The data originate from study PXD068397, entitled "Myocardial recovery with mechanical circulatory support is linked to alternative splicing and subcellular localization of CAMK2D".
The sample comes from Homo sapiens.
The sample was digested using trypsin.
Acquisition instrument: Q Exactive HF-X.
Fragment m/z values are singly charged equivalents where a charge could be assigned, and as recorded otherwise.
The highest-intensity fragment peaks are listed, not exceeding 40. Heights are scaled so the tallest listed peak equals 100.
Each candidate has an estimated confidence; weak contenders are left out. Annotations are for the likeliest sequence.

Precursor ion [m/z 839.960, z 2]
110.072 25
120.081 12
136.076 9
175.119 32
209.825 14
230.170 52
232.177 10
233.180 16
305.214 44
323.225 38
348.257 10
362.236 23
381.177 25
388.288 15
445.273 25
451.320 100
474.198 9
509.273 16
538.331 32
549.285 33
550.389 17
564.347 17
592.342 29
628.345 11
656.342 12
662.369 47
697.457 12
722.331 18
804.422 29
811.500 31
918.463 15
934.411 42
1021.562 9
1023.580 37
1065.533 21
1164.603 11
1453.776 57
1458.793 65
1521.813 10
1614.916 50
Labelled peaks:
- immonium F, 120.081
- intact tag, 305.214
- b1, 362.236
- b2-CH4SO, 445.273
- y1, 451.320
- int FPDN, 474.198
- b2, 509.273
- y2, 550.389
- b3-CH4SO, 592.342
- a3, 628.345
- b3, 656.342
- y3, 697.457
- b5-CH4SO, 804.422
- y4, 811.500
- b6-CH4SO, 918.463
- y6, 1023.580
- b7-CH4SO, 1065.533
- b8-CH4SO, 1164.603
Ranked matches:
1. [TMTpro]-GM[Oxidation]FPDNFVK[TMTpro], probability 99%
PTMs: a TMTpro tag on the N-terminus, oxidation on M2 and a TMTpro tag on K9; Intensity explained: 42%; Bonds covered: 7 of 8; Taxon: Homo sapiens; Neutral mass: 1677.905 Da; Order not fixed by the main ion series: P4-D5